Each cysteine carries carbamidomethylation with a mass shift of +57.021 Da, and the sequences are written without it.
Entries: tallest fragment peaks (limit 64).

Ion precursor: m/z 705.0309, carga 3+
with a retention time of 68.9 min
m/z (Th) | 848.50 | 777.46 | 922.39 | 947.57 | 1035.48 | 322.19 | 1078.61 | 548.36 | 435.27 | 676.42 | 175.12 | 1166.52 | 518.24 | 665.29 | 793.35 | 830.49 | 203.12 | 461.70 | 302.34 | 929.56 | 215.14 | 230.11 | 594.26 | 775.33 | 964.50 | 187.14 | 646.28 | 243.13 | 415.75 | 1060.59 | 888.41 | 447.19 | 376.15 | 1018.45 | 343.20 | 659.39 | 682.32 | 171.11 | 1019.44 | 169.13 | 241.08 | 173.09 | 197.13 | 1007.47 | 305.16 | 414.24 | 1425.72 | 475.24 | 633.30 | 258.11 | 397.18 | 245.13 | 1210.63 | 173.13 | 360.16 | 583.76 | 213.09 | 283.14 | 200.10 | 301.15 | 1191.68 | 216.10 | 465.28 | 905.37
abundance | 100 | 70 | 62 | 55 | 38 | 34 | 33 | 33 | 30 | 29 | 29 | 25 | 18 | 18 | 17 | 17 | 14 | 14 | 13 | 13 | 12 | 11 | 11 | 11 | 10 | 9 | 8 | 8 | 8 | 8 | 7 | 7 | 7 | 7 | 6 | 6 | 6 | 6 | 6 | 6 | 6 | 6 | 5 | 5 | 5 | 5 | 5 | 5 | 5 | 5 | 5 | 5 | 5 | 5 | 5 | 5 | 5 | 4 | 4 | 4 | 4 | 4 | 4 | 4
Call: FPDYAAQELMVATQLIFR, 0.90; alternatively PFDYAAQELMVATQLIFR, 0.10
These differ by one swap of neighbours.
Mass error: -0.2 ppm; Share of listed intensity explained: 81%; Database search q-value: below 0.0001; Precursor neutral mass: 2112.071 Da; Order not fixed by the main ion series: F1-P2, Y4-A5
Labelled peaks for the leading candidate: internal VA at 171.11 | internal AT at 173.09 | y1 at 175.12 | internal AQ at 200.10 | internal PD at 213.09 | internal EL-CO at 215.14 | internal TQ at 230.11 | internal EL at 243.13 | b2 at 245.13 | internal QE at 258.11 | internal ATQ-H2O at 283.14 | internal ATQ at 301.15 | y2-NH3 at 305.16 | y2 at 322.19 | internal TQL at 343.20 | b3 at 360.16 | internal PDY at 376.15 | internal ATQL at 414.24 | y7-H2O++ at 415.75 | y3 at 435.27 | internal PDYA at 447.19 | y8-H2O++ at 465.28 | y4 at 548.36 | b5 at 594.26 | internal PDYAAQ at 646.28 | y5-NH3 at 659.39 | b6 at 665.29 | y5 at 676.42 | y6 at 777.46 | b7 at 793.35 | y7-H2O at 830.49 | y7 at 848.50 | b8-NH3 at 905.37 | b8 at 922.39 | y8-H2O at 929.56 | y8 at 947.57 | b9-NH3 at 1018.45 | b9 at 1035.48 | y9-H2O at 1060.59 | y9 at 1078.61 | b10 at 1166.52

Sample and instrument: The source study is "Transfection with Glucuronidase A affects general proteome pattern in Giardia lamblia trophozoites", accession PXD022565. Sample: Giardia duodenalis assemblage B. Sample details: strain: WBC6; material: trophozoites; genotype: wild type (untransfected); medium: modified TYI-S-33. The enzyme used for digestion was trypsin. Instrument: Q Exactive HF; fragmentation: HCD.